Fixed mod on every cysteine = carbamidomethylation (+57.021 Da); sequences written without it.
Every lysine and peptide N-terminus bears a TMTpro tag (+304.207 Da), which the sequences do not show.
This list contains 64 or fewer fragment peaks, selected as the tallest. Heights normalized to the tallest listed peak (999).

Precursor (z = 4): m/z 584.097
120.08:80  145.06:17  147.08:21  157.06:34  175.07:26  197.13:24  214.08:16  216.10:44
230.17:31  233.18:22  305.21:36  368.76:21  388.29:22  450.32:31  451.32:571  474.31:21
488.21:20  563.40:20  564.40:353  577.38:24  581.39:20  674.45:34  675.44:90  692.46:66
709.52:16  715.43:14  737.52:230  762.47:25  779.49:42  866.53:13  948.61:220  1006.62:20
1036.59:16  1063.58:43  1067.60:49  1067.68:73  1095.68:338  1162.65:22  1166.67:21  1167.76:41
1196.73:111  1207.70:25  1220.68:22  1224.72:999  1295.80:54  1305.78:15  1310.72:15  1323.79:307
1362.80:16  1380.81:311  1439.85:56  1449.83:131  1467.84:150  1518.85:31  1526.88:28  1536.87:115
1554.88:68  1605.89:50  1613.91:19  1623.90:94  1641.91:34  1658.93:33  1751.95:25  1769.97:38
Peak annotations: 120.08 imm. F, 145.06 int. GS, 147.08 int. SS-CO, 157.06 int. SS-H2O, 175.07 int. SS, 216.10 int. SQ, 305.21 intact tag, 451.32 y1, 488.21 int. PNFE, 564.40 y2, 674.45 y3-H2O, 675.44 y3-NH3, 692.46 y3, 709.52 a1, 737.52 b1, 762.47 y4-NH3, 779.49 y4, 866.53 y5, 948.61 b3, 1067.68 a4, 1095.68 b4, 1196.73 a5, 1207.70 b5-NH3, 1220.68 y9-H2O, 1224.72 b5, 1295.80 a6, 1305.78 b6-H2O, 1323.79 b6, 1362.80 b7-H2O, 1380.81 b7, 1439.85 a8, 1449.83 b8-H2O, 1467.84 b8, 1526.88 a9, 1536.87 b9-H2O, 1554.88 b9, 1613.91 a10, 1623.90 b10-H2O, 1641.91 b10, 1751.95 b11-H2O, 1769.97 b11
Peptide call: KPNFEVGSSSQLK
Match probability: 0.99
Alternatives: nothing close
PTMs: only the fixed ones; Molecular formula: C86[13C]21H176N20[15N]6O30; Share of listed intensity explained: 89%; Bond coverage: 11 of 12; Protein's organism: Rattus norvegicus; Observed mass: 2332.359 Da; Order taken from the database: P2-N3

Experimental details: Sample organism: Rattus norvegicus. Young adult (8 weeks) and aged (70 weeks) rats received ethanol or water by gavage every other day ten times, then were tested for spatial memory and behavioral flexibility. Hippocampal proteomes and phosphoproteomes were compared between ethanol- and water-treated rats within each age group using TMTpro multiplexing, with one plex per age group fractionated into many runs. The sample: material: hippocampus; time: aged (70 weeks old at start); tmt mix: ethanol gavage and water gavage rats; fraction: 14. Proteolysis was carried out with trypsin. Acquisition instrument: Q Exactive HF.